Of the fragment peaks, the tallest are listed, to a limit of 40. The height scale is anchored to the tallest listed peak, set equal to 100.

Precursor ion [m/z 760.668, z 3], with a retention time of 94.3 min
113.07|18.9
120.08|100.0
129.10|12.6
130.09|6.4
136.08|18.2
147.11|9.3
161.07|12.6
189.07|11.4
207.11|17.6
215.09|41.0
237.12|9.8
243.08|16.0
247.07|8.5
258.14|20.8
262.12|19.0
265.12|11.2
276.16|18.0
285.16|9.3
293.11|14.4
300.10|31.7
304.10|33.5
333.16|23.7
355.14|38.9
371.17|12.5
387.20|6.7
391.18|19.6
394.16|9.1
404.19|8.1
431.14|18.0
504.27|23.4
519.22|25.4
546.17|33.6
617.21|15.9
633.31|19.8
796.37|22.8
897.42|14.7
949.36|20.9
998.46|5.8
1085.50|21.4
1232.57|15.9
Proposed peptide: C[+39.9949]VGMDAFNAVFSTTYELDEK
Probability correct: 75%
Next best: something unlisted (25%)
Precursor neutral mass: 2278.982 Da
Peak identities:
113.07|18.9 (none)
120.08|100.0 (F immonium)
129.10|12.6 (y1-18)
130.09|6.4 (y1-17)
136.08|18.2 (Y immonium)
147.11|9.3 (y1)
161.07|12.6 (int. GM-28)
189.07|11.4 (int. GM)
207.11|17.6 (none)
215.09|41.0 (a2)
237.12|9.8 (int. TY-28)
243.08|16.0 (b2)
247.07|8.5 (int. MD)
258.14|20.8 (y2-18)
262.12|19.0 (int. FN)
265.12|11.2 (int. TY)
276.16|18.0 (y2)
285.16|9.3 (int. NAV)
293.11|14.4 (int. YE)
300.10|31.7 (b3)
304.10|33.5 (int. GMD)
333.16|23.7 (int. AFN)
355.14|38.9 (none)
371.17|12.5 (none)
387.20|6.7 (none)
391.18|19.6 (y3)
394.16|9.1 (int. TYE)
404.19|8.1 (int. AFNA)
431.14|18.0 (b4)
504.27|23.4 (y4)
519.22|25.4 (none)
546.17|33.6 (b5)
617.21|15.9 (b6)
633.31|19.8 (y5)
796.37|22.8 (y6)
897.42|14.7 (y7)
949.36|20.9 (b9)
998.46|5.8 (y8)
1085.50|21.4 (y9)
1232.57|15.9 (y10)

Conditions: Recorded for this sample: material: cell pellet. Proteolysis: trypsin. Spectra from Q Exactive.